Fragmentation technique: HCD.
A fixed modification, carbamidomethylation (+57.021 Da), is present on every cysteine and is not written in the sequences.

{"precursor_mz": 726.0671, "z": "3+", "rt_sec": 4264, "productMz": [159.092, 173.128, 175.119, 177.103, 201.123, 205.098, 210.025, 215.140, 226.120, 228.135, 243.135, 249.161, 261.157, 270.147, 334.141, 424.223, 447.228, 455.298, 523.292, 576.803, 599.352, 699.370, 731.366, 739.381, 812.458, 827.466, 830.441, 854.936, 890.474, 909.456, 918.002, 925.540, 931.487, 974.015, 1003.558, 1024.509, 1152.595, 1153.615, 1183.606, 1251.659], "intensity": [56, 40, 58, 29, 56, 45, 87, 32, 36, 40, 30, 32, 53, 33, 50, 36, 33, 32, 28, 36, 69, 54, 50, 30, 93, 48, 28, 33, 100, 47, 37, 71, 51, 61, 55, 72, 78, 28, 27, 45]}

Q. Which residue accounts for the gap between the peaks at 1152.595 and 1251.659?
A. Measured gap 99.064 versus residue mass 99.068: a match to valine (V).

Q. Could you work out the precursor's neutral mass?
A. The expression (m/z − 1.00728) × 3 evaluates to 2175.179 Da.

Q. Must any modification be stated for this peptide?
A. No, none to report.

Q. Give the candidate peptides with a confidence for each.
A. GGVKLEDLIVKDGLTDVYNK
Match confidence: near certain

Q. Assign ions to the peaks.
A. 261.157 is y(2) | 424.223 is y(3) | 523.292 is y(4) | 1024.509 is y(9) | 1152.595 is y(10) | 576.803 is y(10)++ | 1251.659 is y(11) | 918.002 is y(16)++ | 455.298 is b(5) | 699.370 is b(7) | 812.458 is b(8) | 925.540 is b(9) | 827.466 is b(16)++

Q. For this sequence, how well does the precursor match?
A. The deviation from the calculated m/z of 726.0668 is +0.4 ppm.

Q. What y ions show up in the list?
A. y2, y3, y4, y9, y10, y11 and y16.

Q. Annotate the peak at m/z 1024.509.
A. m/z 1024.509, ion y(9), the last 9 residues (DGLTDVYNK), charge 1+.